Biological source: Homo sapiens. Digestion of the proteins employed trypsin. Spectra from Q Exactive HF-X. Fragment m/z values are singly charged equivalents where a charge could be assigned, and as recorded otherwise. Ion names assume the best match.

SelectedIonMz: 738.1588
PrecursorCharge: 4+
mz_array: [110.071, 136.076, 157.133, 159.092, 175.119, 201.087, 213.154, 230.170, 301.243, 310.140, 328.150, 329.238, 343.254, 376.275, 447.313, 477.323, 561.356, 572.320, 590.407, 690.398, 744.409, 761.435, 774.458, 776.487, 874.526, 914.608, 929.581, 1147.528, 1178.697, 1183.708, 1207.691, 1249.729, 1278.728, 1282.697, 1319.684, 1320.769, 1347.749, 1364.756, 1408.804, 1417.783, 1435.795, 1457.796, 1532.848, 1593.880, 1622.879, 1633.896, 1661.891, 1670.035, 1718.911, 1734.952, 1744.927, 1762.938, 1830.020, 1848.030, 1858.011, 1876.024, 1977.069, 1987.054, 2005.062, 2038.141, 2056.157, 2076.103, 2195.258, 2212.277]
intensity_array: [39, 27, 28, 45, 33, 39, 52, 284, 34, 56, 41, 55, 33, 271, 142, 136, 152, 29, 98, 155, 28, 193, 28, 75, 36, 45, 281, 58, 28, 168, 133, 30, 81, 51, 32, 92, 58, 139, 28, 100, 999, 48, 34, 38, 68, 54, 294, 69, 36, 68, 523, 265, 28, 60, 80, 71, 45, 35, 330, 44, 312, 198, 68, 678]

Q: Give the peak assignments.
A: 376.275 is y1+, 447.313 is y2+, 561.356 is y3+, 690.398 is y4+, 761.435 is y5+, 874.526 is y6+, 1417.783 is y11+, 343.254 is b1+, 914.608 is b4+, 1183.708 is b7+, 1320.769 is b8+, 1435.795 is b9+, 1532.848 is b10+, 1661.891 is b11+, 1762.938 is b12+, 1876.024 is b13+, 2005.062 is b14+, 2076.103 is b15+, 744.409 is y5-NH3+, 1744.927 is b12-H2O+, 1858.011 is b13-H2O+, 1987.054 is b14-H2O+, 1633.896 is a11+, 1734.952 is a12+, 1848.030 is a13+, 1977.069 is a14+, 201.087 is int EA, 310.140 is int PET-H2O, 328.150 is int PET, 110.071 is immonium H, 230.170 is intact tag

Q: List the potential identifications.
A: {"[TMT6plex]-IVDK[TMT6plex]PGDHDPETLEAIAENAK[TMT6plex]": "near certain"}